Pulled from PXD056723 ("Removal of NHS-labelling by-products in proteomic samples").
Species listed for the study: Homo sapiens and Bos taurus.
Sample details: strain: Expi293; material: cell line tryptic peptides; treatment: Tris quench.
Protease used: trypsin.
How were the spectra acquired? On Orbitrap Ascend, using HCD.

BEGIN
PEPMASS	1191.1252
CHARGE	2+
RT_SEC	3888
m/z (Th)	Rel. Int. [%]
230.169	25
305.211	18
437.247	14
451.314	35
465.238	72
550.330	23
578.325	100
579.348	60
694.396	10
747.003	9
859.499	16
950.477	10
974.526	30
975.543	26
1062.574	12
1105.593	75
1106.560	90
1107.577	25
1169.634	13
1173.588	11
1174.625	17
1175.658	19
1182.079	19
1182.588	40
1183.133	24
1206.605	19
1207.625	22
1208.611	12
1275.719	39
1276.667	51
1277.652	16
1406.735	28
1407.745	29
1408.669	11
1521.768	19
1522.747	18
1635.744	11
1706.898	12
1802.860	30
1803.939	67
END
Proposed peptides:
* [TMTpro]-C[Carbamidomethyl]IPALDSLTPANEDQK[TMTpro] selected as M+1 (prob. 45%)
* [TMTpro]-C[Carbamidomethyl]IPALDSLTPAN[Deamidated]EDQK[TMTpro] (prob. 20%)
* another sequence or form (prob. 35%)
Peak annotations, assuming the first: b2 at 578.33 | y7 at 1105.59 | b1 at 465.24 | b9 at 1275.72 | y1 at 451.31 | b6 at 974.53 | y10 isotope at 1407.75 | y10 at 1406.74 | a2 at 550.33 | y11 at 1521.77 | y8 at 1206.61 | whole tag at 305.21 | b8 at 1174.63 | b5 at 859.50 | a1 at 437.25 | y3 at 694.40